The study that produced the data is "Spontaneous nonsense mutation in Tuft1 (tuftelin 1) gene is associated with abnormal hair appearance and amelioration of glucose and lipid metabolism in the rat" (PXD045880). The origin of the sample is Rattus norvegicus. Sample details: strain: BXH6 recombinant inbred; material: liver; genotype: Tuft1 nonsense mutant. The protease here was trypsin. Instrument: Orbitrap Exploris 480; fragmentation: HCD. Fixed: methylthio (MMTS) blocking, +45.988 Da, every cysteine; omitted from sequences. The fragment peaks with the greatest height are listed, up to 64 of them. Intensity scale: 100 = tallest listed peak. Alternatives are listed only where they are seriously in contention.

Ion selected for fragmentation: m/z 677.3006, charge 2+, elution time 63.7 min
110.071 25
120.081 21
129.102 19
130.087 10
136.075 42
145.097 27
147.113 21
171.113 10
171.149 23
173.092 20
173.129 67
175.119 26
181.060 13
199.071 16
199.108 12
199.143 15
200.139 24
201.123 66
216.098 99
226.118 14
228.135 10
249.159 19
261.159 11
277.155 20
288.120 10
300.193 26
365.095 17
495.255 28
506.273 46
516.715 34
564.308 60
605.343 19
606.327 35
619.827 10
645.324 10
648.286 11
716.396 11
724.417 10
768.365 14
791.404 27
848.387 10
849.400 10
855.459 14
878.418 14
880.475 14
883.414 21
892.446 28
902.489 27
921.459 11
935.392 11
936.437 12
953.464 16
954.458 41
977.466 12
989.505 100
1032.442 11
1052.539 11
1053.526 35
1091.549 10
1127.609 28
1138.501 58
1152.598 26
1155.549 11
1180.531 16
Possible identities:
1) SQCPTGEVPFSR: 99%
Modified residues: only the fixed ones; Calculated mass: 1352.5853 Da; Mass error: +1.0 ppm; Share of listed intensity explained: 32%; Measured neutral mass: 1352.587 Da
Peaks accounted for: 989.505 (y(9)), 216.098 (b(2)), 1138.501 (y(10)), 506.273 (y(4)), 892.446 (y(8)), 495.255 (y(9)²⁺), 791.404 (y(7)), 175.119 (y(1)), 120.081 (immonium F), 605.343 (y(5)), 365.095 (b(3)), 199.071 (b(2)-NH3), 288.120 (int(TGE))